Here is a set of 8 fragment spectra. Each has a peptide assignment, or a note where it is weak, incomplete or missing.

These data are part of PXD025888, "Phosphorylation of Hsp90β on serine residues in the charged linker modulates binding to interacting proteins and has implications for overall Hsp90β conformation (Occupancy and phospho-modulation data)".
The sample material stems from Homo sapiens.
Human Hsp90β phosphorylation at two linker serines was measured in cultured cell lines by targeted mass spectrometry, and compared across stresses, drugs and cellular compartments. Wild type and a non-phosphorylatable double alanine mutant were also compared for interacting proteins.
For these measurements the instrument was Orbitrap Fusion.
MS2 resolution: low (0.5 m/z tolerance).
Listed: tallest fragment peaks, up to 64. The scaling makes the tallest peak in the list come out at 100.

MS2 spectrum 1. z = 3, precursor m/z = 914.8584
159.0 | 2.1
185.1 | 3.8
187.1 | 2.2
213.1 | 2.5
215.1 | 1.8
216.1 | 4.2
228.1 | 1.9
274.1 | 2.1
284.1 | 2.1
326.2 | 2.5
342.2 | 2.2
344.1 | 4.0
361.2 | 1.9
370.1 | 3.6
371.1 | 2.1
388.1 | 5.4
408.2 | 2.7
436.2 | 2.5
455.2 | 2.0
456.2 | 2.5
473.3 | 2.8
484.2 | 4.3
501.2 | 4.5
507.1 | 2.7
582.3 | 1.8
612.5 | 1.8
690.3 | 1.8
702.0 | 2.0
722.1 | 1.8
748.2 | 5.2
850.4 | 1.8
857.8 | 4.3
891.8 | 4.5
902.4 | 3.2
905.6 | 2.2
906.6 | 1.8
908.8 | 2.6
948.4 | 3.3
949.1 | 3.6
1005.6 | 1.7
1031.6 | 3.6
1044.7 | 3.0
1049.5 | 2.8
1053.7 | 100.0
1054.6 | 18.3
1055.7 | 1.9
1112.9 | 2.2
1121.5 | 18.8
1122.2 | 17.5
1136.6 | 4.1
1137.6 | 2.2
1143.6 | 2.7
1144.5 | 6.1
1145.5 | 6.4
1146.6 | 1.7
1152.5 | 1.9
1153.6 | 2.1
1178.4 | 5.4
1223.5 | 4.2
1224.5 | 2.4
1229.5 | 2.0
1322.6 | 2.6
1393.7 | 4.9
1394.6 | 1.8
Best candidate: no peptide assigned

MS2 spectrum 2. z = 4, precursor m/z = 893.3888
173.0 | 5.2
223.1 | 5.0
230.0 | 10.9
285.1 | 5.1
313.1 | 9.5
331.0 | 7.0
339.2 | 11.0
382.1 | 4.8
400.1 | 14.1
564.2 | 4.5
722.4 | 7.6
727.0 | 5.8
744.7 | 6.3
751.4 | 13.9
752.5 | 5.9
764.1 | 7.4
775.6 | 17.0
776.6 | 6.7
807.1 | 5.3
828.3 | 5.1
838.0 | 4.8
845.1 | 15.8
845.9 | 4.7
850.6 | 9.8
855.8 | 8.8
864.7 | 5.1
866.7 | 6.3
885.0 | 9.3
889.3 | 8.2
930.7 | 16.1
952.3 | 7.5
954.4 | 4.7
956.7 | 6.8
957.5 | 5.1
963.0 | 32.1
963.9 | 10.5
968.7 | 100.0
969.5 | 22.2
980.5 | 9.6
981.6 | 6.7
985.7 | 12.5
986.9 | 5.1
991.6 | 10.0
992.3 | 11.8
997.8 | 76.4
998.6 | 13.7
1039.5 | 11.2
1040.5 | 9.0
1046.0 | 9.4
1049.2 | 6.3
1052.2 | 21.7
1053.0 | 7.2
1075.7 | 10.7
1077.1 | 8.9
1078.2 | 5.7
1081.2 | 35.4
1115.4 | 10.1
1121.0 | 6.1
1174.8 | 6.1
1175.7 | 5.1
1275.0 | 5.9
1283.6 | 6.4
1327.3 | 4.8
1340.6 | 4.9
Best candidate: DGGTSYSPQENSHNHSALHSSNSHSSNPSNNPSK(+8.01), 99%
Source protein: WW domain-containing adapter protein with coiled-coil (WAC, Q9BTA9)
Ions assigned: 339.2 is y3, 751.4 is y7, 952.3 is y9, 1039.5 is y10, 980.5 is y19++, 1049.2 is y20++, 1174.8 is y22++, 1275.0 is y24++, 968.7 is y27+++, 997.8 is y28+++, 1052.2 is y29+++, 1081.2 is y30+++, 173.0 is b2, 230.0 is b3, 331.0 is b4, 313.1 is b4-H2O, 400.1 is b5-H2O, 845.1 is y16++ or b24+++, 889.3 is p-H2O++++, 752.5 is y7 isotope, 1040.5 is y10 isotope

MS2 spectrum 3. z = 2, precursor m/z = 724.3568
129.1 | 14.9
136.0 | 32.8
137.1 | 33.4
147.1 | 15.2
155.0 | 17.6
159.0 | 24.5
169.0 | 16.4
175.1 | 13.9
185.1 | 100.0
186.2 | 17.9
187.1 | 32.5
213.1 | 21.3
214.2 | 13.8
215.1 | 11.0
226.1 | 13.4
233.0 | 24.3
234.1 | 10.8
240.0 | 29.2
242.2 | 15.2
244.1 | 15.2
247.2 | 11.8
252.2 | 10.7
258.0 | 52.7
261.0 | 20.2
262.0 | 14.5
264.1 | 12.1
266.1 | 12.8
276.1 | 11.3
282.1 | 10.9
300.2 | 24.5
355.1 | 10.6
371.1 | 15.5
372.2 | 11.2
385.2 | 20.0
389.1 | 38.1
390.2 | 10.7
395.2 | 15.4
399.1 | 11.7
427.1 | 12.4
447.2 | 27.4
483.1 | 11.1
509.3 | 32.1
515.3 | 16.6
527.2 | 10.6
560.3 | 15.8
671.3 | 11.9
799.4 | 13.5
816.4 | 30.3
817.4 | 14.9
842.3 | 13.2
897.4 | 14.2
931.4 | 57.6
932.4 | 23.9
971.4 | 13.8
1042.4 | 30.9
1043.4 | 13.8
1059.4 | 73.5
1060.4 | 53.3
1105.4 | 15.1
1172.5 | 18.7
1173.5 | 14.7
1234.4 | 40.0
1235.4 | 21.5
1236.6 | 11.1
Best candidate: SSTIQDQQLFDR(+10.01), 99%
Source protein: Actin-binding protein WASF1 (WASF1, Q92558)
Ions assigned: 185.1 is y1, 300.2 is y2, 447.2 is y3, 560.3 is y4, 816.4 is y6, 931.4 is y7, 1059.4 is y8, 1172.5 is y9, 175.1 is b2, 276.1 is b3, 389.1 is b4, 282.1 is y2-H2O, 671.3 is y5-NH3, 799.4 is y6-NH3, 1042.4 is y8-NH3, 258.0 is b3-H2O, 371.1 is b4-H2O, 147.1 is a2, 390.2 is b4 isotope, 817.4 is y6 isotope, 932.4 is y7 isotope, 1043.4 is y8-NH3 isotope, 1060.4 is y8 isotope, 1173.5 is y9 isotope

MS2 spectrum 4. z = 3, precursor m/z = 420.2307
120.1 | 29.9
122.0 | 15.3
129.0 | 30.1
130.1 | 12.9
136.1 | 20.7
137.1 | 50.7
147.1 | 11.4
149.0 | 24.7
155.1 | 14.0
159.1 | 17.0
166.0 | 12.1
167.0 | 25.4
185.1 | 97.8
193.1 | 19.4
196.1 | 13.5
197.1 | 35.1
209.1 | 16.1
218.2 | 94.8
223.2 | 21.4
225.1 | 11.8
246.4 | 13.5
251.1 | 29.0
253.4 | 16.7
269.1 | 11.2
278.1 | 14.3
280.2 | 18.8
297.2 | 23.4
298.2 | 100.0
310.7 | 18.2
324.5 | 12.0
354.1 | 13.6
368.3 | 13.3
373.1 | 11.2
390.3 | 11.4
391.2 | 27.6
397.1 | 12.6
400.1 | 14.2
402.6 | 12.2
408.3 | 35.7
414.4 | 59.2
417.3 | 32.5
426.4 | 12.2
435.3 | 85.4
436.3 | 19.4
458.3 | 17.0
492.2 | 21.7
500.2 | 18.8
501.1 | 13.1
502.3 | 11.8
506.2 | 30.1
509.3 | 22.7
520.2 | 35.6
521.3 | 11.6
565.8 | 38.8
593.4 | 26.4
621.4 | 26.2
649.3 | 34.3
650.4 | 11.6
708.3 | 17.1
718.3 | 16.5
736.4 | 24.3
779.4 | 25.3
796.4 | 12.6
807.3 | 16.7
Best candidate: QLR(+10.01)EESAHLR(+10.01), 99%
Source protein: Mitotic spindle assembly checkpoint protein MAD1 (MAD1L1, Q9Y6D9)
Ions assigned: 185.1 is y1, 298.2 is y2, 435.3 is y3, 218.2 is y3++, 506.2 is y4, 593.4 is y5, 297.2 is y5++, 426.4 is y7++, 565.8 is y9++, 408.3 is b3, 280.2 is y2-H2O, 225.1 is b2-NH3, 391.2 is b3-NH3, 520.2 is b4-NH3, 368.3 is b6-H2O++, 417.3 is y3-H2O or y7-H2O++, 509.3 is y8++ or a4, 414.4 is p-H2O+++, 436.3 is y3 isotope, 521.3 is b4-NH3 isotope

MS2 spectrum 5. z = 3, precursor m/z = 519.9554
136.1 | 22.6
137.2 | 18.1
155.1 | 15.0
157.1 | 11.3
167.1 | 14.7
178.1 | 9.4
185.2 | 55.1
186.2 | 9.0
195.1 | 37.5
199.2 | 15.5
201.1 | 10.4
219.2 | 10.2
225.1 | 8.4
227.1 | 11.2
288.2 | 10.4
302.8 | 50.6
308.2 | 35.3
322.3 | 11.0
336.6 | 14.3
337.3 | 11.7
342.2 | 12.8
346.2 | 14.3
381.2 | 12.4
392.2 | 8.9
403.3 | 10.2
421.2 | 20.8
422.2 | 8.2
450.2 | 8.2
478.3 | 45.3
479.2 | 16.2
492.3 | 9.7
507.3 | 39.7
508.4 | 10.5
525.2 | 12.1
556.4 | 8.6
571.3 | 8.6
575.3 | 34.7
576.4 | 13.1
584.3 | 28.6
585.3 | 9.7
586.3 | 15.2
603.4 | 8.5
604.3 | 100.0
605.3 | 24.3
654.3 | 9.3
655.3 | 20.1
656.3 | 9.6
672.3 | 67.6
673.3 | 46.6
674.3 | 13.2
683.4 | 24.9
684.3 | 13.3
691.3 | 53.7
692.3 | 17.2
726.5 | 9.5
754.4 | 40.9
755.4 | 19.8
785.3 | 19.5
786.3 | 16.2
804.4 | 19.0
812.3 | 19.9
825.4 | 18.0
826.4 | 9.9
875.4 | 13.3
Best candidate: GHLLYVALSPGQHR(+10.01), 99%
Source protein: Phosphoribosylformylglycinamidine synthase (PFAS, O15067)
Ions assigned: 185.2 is y1, 322.3 is y2, 450.2 is y3, 507.3 is y4, 604.3 is y5, 302.8 is y5++, 691.3 is y6, 346.2 is y6++, 804.4 is y7, 875.4 is y8, 195.1 is b2, 308.2 is b3, 421.2 is b4, 584.3 is b5, 683.4 is b6, 342.2 is b6++, 754.4 is b7, 586.3 is y5-H2O, 556.4 is a5, 136.1 is imm Y, 422.2 is b4 isotope, 508.4 is y4 isotope, 585.3 is b5 isotope, 605.3 is y5 isotope, 684.3 is b6 isotope, 692.3 is y6 isotope, 755.4 is b7 isotope

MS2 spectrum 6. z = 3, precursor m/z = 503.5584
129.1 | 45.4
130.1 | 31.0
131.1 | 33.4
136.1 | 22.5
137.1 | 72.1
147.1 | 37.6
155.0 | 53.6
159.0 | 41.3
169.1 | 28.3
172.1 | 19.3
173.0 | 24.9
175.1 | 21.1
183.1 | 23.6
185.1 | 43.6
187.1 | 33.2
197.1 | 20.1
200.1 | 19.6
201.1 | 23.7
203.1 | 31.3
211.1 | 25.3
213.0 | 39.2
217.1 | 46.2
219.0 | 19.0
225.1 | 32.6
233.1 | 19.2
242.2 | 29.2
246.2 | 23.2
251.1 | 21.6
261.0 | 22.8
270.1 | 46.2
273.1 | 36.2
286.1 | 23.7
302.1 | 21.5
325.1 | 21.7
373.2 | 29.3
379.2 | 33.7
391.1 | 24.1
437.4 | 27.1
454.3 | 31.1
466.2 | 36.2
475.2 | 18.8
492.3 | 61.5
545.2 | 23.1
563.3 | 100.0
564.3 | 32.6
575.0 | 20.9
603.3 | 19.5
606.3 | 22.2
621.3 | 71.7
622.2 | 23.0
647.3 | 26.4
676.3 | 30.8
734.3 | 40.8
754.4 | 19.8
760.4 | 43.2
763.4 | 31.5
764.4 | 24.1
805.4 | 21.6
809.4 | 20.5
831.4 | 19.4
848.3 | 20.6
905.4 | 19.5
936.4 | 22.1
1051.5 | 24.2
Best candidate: GDMGPDMELPSHSK(+8.01), 99%
Source protein: Hypermethylated in cancer 2 protein (HIC2, Q96JB3)
Ions assigned: 155.0 is y1, 242.2 is y2, 379.2 is y3, 466.2 is y4, 563.3 is y5, 676.3 is y6, 805.4 is y7, 936.4 is y8, 1051.5 is y9, 575.0 is y10++, 603.3 is y11++, 173.0 is b2, 137.1 is y1-H2O, 286.1 is b3-H2O, 545.2 is y5-H2O or a6, 564.3 is y5 isotope

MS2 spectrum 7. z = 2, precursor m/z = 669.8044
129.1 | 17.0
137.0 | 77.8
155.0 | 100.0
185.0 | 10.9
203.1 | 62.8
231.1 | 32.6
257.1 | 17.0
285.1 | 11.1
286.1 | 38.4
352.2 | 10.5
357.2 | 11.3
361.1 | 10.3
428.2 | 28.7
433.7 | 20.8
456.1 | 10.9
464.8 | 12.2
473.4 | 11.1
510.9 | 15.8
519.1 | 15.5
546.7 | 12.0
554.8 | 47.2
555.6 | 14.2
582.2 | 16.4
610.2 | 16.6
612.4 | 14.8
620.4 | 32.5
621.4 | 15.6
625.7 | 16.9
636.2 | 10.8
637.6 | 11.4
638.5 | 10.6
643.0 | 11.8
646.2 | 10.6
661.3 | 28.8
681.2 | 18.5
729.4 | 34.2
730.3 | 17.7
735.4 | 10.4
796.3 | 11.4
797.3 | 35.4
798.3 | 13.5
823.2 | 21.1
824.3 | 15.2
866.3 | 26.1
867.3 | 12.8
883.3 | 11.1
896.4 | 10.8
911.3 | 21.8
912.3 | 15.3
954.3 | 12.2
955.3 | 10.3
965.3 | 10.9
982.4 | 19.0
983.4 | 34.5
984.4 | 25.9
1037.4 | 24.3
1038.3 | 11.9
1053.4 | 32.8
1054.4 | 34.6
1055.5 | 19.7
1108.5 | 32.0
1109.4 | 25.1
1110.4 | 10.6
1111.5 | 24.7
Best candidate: VMAGNHGEDAAMK(+8.01), 99%
Source protein: Late secretory pathway protein AVL9 homolog (AVL9, Q8NBF6)
Ions assigned: 155.0 is y1, 286.1 is y2, 357.2 is y3, 428.2 is y4, 729.4 is y7, 866.3 is y8, 433.7 is y8++, 1037.4 is y10, 1108.5 is y11, 554.8 is y11++, 620.4 is y12++, 231.1 is b2, 610.2 is b6, 796.3 is b8, 911.3 is b9, 982.4 is b10, 1053.4 is b11, 137.0 is y1-H2O, 456.1 is b5-NH3, 965.3 is b10-NH3, 203.1 is a2, 582.2 is a6, 883.3 is a9, 730.3 is y7 isotope, 867.3 is y8 isotope, 912.3 is b9 isotope, 1038.3 is y10 isotope, 1109.4 is y11 isotope

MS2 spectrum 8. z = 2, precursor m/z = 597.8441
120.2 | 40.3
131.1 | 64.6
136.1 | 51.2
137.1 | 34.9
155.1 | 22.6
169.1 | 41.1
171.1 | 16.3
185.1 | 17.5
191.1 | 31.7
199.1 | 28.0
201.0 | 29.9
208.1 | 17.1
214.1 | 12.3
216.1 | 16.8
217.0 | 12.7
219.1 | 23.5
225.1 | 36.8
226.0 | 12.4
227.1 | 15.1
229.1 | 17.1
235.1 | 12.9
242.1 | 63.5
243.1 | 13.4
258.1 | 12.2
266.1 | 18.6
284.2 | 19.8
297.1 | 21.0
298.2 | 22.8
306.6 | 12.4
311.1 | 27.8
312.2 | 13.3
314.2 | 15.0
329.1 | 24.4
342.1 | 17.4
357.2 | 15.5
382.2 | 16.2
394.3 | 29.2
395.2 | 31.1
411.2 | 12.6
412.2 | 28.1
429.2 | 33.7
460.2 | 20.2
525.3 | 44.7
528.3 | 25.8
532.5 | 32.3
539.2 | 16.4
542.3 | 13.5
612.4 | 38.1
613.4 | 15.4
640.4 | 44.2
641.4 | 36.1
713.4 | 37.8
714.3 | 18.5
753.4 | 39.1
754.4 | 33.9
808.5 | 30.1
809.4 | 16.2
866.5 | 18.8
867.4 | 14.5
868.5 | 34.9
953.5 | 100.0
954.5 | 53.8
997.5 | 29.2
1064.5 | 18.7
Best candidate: IQSLLDIQEK(+8.01), 99%
Source protein: Ubiquitin carboxyl-terminal hydrolase 7 (USP7, Q93009)
Ions assigned: 155.1 is y1, 284.2 is y2, 412.2 is y3, 525.3 is y4, 640.4 is y5, 753.4 is y6, 866.5 is y7, 953.5 is y8, 242.1 is b2, 329.1 is b3, 266.1 is y2-H2O, 225.1 is b2-NH3, 311.1 is b3-H2O, 214.1 is a2, 954.5 is y8 isotope